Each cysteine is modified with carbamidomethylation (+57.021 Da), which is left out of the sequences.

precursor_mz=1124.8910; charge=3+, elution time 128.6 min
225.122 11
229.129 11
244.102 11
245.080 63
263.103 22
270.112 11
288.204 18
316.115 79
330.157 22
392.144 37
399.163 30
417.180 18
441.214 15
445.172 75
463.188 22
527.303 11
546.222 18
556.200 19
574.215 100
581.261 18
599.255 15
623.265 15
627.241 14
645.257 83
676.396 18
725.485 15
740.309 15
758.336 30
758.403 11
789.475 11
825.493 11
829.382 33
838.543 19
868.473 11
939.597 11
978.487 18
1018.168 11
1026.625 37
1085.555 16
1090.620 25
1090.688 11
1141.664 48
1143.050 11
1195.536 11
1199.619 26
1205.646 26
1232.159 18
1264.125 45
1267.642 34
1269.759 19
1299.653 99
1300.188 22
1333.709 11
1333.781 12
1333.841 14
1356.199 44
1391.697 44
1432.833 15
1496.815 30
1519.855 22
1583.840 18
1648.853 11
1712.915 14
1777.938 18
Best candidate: QAFDEAIAELDTLNEESYKDSTLIM(ox)QLLR
How sure: 0.99
Next best: none found
Modified residues: oxidation on M25
Precursor mass error: +2.0 ppm
Share of listed intensity explained: 61%
Backbone bonds with an ion: 15 of 28
Neutral mass: 3371.651 Da
Matched peaks: internal FD (263.10); y2 (288.20); internal DEA (316.12); internal FDE (392.14); b4-NH3 (445.17); b5-NH3 (574.22); b6-NH3 (645.26); b7-NH3 (758.34); y6 (789.48); b8-NH3 (829.38); y8-CH4SO (939.60); y16++ (978.49); y9-CH4SO (1026.63); y18++ (1085.56); y9 (1090.62); y19++ (1143.05); y20++ (1199.62); y10 (1205.65); y21++ (1264.13); y11-CH4SO (1269.76); y22++ (1299.65); y23++ (1356.20); y24++ (1391.70); y12 (1496.82); y13-CH4SO (1519.86); y13 (1583.84); y14 (1712.92); y15-CH4SO (1777.94)

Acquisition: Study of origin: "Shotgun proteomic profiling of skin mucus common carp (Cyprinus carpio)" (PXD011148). Sample: Cyprinus carpio. Experimental condition: material: skin mucus; treatment: Ichthyophthirius multifiliis exposure by cohabitation; time: 9 days post-exposure; group: exposed 9 days. Enzyme used for proteolysis: trypsin. Note that the instrument was TripleTOF 5600.